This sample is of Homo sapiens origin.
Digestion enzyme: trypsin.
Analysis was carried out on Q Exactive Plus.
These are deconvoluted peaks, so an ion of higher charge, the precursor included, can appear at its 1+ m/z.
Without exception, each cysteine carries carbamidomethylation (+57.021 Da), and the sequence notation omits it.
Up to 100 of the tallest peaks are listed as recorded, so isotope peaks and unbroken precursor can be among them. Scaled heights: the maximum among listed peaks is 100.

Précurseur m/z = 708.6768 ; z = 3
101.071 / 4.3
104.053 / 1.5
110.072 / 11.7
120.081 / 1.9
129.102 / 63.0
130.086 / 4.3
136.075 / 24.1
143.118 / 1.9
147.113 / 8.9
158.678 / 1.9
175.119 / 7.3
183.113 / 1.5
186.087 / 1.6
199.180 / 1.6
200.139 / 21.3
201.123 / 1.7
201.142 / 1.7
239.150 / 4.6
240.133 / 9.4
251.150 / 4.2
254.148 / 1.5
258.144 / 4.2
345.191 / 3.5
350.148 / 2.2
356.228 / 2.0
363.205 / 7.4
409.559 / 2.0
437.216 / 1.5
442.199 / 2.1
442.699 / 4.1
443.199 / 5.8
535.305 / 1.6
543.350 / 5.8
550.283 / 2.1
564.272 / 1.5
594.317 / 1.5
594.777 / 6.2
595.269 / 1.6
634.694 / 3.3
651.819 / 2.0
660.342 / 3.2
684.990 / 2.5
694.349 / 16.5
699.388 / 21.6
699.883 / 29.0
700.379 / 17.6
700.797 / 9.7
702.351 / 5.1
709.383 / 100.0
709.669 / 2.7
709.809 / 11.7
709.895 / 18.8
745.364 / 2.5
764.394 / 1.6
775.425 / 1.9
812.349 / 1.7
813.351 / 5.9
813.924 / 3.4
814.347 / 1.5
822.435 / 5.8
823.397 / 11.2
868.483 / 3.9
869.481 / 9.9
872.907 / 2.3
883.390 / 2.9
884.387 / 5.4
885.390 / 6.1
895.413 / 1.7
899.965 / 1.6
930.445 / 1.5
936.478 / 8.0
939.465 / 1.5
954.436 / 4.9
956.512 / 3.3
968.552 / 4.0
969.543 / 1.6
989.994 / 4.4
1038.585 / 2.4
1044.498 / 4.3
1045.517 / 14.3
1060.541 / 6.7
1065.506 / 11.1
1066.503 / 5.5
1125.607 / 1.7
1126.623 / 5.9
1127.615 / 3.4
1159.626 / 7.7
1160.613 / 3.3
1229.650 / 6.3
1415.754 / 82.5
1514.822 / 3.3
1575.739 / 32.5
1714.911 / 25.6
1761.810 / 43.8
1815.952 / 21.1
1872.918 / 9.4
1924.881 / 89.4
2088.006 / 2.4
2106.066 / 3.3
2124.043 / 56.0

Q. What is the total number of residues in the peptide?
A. 18 residues in total.

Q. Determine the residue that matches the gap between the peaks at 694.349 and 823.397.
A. The gap amounts to 129.048; the matching residue is glutamate (E) at residue mass 129.043.

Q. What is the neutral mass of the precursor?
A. That works out to 2123.009 Da: (m/z − 1.00728) × 3.

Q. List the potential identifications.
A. AKYWSTNAHEIEGTVFDR (confident)

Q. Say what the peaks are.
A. 110.072 is Imm-H; 120.081 is Imm-F; 136.075 is Imm-Y; 175.119 is y1; 183.113 is b2-NH3; 200.139 is b2; 201.142 is b2 isotope; 240.133 is GTV-H2O internal; 258.144 is GTV internal; 345.191 is b3-H2O; 363.205 is b3; 437.216 is y3; 594.777 is b10^2+; 694.349 is y6; 823.397 is y7; 872.907 is y15-NH3^2+; 936.478 is y8; 954.436 is y16-NH3^2+; 1065.506 is y9; 1066.503 is y9 isotope; 1575.739 is y14; 1761.810 is y15; 1924.881 is y16